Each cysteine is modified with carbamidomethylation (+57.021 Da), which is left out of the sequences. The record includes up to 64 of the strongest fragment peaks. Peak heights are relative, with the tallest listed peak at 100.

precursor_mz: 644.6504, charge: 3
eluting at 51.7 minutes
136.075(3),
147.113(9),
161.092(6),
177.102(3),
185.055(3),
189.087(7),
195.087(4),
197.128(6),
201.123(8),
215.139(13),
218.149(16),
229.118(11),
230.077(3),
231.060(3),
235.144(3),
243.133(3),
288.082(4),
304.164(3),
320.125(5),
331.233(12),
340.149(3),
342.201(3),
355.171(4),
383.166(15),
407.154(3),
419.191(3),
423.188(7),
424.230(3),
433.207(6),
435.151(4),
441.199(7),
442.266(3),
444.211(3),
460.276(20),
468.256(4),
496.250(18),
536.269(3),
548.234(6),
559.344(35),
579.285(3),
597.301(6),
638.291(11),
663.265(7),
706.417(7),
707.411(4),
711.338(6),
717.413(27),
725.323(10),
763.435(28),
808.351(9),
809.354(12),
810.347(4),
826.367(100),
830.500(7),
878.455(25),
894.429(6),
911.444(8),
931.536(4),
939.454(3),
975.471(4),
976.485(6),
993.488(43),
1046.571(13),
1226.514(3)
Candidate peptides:
1) TSGHLTNDLDDGFVEIAK: 99%
PTMs: none
Formula: C83H130N22O31
Calculated monoisotopic mass: 1930.9272 Da
Share of listed intensity explained: 75%
Backbone bonds with an ion: 15 of 17
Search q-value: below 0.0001
From protein: Rieske domain-containing protein (SMACR_07575, A0A8S8ZZE5)
Organism: Sordaria macrospora
Observed mass: 1930.929 Da
Ion assignments: [(826.367, "b8"), (993.488, "y9"), (559.344, "y5"), (763.435, "y7"), (878.455, "y8"), (460.276, "y4"), (496.250, "b5"), (218.149, "y2"), (383.166, "b4"), (215.139, "internal LT"), (331.233, "y3"), (229.118, "internal DL"), (808.351, "b8-H2O"), (147.113, "y1"), (201.123, "y2-NH3"), (706.417, "y6"), (189.087, "b2"), (197.128, "internal LT-H2O"), (161.092, "a2"), (433.207, "internal GFVE"), (597.301, "b6"), (711.338, "b7"), (320.125, "internal DGF"), (975.471, "y9-H2O"), (288.082, "internal DDG"), (435.151, "internal DDGF"), (195.087, "internal GH"), (468.256, "a5"), (355.171, "a4"), (939.454, "b9"), (243.133, "internal EI"), (444.211, "internal LTND"), (342.201, "internal VEI"), (579.285, "b6-H2O"), (230.077, "internal ND"), (1226.514, "b12"), (231.060, "internal DD"), (304.164, "internal GFV"), (442.266, "y4-H2O"), (419.191, "internal DGFV")]

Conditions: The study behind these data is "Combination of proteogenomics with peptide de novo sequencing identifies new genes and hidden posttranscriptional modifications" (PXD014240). In terms of species, the sample is from Sordaria macrospora. Conditions of this sample: strain: R19027 (wild type); genotype: wild type; genome: PRJNA391581; material: mycelium; time: 7 days; medium: BMM liquid medium; method: trypsin digestion, pH 8. The proteins were cleaved with trypsin.